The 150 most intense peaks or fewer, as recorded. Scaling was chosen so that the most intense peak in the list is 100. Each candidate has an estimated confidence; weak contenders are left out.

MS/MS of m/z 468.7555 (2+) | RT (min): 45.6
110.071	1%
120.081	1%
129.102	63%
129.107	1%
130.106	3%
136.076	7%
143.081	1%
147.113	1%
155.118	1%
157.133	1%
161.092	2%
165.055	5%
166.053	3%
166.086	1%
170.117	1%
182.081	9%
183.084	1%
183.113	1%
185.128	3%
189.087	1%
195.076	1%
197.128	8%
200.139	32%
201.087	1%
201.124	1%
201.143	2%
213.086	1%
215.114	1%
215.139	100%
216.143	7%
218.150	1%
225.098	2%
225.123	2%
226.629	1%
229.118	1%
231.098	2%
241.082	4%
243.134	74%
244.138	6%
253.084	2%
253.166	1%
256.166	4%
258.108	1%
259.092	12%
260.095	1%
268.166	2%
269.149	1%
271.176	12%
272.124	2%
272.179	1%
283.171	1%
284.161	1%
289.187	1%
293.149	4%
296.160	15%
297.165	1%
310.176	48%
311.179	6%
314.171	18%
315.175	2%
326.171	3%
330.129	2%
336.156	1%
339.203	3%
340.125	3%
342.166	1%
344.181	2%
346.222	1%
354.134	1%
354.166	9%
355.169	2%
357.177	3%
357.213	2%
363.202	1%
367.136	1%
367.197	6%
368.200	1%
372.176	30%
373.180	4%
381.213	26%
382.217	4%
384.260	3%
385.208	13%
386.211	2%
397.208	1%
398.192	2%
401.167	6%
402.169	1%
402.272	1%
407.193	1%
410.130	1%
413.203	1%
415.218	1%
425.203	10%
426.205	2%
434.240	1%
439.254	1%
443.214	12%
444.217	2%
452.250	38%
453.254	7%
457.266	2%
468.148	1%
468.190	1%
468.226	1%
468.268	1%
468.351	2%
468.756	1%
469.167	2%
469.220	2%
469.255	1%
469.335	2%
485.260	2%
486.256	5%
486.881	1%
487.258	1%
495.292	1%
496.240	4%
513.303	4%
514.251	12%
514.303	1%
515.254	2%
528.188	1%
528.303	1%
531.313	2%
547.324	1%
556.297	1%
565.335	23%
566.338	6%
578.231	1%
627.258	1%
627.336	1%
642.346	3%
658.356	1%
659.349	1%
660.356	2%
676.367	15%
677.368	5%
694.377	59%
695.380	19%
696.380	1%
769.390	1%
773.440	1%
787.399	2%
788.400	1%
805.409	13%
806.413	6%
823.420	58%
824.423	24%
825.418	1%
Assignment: IEEIAAKY
Reliability: 0.90
Could also be: LEEIAAKY (0.10)
The sequence fits with Ile and with Leu.
Modifications: none
Formula: C43H69N9O14
Precursor mass error: +0.1 ppm
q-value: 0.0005
Measured neutral mass: 935.496 Da
Peaks accounted for for the first candidate:
136.076 → imm Y
143.081 → int AA
157.133 → int IA-28
182.081 → y1
183.084 → y1 isotope
185.128 → int IA
200.139 → int AK
201.143 → int AK isotope
215.139 → a2
216.143 → a2 isotope
225.123 → b2-18
226.629 → y4^2
231.098 → int EE-28
241.082 → int EE-18
243.134 → b2
244.138 → b2 isotope
256.166 → int IAA
259.092 → int EE
260.095 → int EE isotope
271.176 → int AAK
272.179 → int AAK isotope
283.171 → y5^2
293.149 → y2-17
296.160 → int EIA-18
297.165 → int EIA-18 isotope
310.176 → y2
311.179 → y2 isotope
314.171 → int EIA
315.175 → int EIA isotope
344.181 → a3
354.166 → b3-18
355.169 → b3-18 isotope
363.202 → y3-18
372.176 → b3
373.180 → b3 isotope
381.213 → y3
382.217 → y3 isotope
384.260 → int IAAK
385.208 → int EIAA
386.211 → int EIAA isotope
434.240 → y4-18
443.214 → int EEIA
444.217 → int EEIA isotope
452.250 → y4
453.254 → y4 isotope
457.266 → a4
468.756 → parent^2
469.255 → parent^2 isotope
485.260 → b4
528.303 → a5
556.297 → b5
565.335 → y5
566.338 → y5 isotope
627.336 → b6
676.367 → y6-18
677.368 → y6-18 isotope
694.377 → y6
695.380 → y6 isotope
696.380 → y6 2nd isotope
805.409 → y7-18
806.413 → y7-18 isotope
823.420 → y7
824.423 → y7 isotope

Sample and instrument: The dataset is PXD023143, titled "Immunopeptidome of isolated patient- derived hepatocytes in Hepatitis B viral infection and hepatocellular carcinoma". The sample comes from Homo sapiens. Sample details: extract: HLA-I bound peptides (immunoprecipitation). Protease digestion: not performed. Peptides were fragmented with HCD and the spectra were recorded on Orbitrap Fusion Lumos.